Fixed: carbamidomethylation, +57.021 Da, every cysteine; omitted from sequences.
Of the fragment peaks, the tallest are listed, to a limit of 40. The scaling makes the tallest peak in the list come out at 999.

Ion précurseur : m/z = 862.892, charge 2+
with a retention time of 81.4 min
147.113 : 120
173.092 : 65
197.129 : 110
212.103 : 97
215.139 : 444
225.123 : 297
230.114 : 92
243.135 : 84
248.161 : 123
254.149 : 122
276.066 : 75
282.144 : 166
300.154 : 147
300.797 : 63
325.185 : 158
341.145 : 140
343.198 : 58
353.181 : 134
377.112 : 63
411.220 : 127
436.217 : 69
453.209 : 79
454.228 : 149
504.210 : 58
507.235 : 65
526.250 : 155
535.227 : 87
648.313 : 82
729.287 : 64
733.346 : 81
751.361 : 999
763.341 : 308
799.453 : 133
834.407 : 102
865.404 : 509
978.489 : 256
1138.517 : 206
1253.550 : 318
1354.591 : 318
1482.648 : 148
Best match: ELGATDCINPQDYTK (confidence 0.99)
PTMs: only the fixed ones | Monoisotopic mass: 1723.7723 Da | Explained intensity: 82% | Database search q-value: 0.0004 | Order not fixed by the main ion series: E1-L2, P10-Q11
Ions assigned: 751.361 y6 | 865.404 y7 | 215.139 a2 | 1253.550 y10 | 1354.591 y11 | 225.123 b2-H2O | 978.489 y8 | 1138.517 y9 | 282.144 b3-H2O | 325.185 internal INP | 526.250 y4 | 454.228 b5-H2O | 1482.648 y13 | 300.154 b3 | 341.145 internal PQD | 353.181 b4-H2O | 411.220 y3 | 248.161 y2 | 147.113 y1 | 212.103 internal NP | 230.114 internal GAT | 243.135 b2 | 733.346 y6-H2O | 276.066 internal DC | 173.092 internal AT | 729.287 b7-H2O | 377.112 internal TDC | 343.198 internal LGAT | 504.210 internal PQDY

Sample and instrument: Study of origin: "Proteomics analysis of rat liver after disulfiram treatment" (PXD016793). The biological material was derived from Rattus norvegicus. Experimental condition: strain: Sprague-Dawley; material: liver; treatment: none (standard diet alone); dose: 0 mg/kg body weight; medium: standard diet; time: 12 weeks. Proteolysis: trypsin. Spectra from Q Exactive, fragmentation method HCD.